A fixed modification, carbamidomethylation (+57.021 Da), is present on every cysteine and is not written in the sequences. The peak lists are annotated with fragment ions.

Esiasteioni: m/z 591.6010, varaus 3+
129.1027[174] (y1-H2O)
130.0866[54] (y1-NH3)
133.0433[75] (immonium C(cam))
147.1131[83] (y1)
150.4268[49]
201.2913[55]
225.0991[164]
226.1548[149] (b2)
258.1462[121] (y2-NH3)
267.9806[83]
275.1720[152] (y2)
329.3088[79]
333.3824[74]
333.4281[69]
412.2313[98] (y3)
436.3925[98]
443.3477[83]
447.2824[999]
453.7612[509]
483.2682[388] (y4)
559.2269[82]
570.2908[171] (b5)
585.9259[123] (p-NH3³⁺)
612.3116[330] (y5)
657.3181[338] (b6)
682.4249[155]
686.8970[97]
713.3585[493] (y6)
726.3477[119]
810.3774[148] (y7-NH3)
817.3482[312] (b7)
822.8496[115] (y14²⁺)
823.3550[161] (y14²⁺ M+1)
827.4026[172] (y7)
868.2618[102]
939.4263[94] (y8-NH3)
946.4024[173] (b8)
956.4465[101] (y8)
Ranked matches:
1) KPTQDSCENTEAHQK 99%
Molecular formula: C70H113N23O29S
Precursor mass error: +0.9 ppm
Bonds covered: 12 of 14
Protein match: CASP8-associated protein 2 (CASP8AP2, Q9UKL3)
Residues: 1863-1877
Species: Homo sapiens
Order not fixed by the main ion series: T3-D5

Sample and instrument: Biological source: Homo sapiens. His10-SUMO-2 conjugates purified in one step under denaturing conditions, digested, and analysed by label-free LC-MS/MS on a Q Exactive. The sample: strain: U2OS; treatment: hydroxyurea; time: 2 h; extract: His10-SUMO-2 conjugate purification (denaturing). The protein sample was treated with trypsin for digestion. Fragmentation was done with HCD.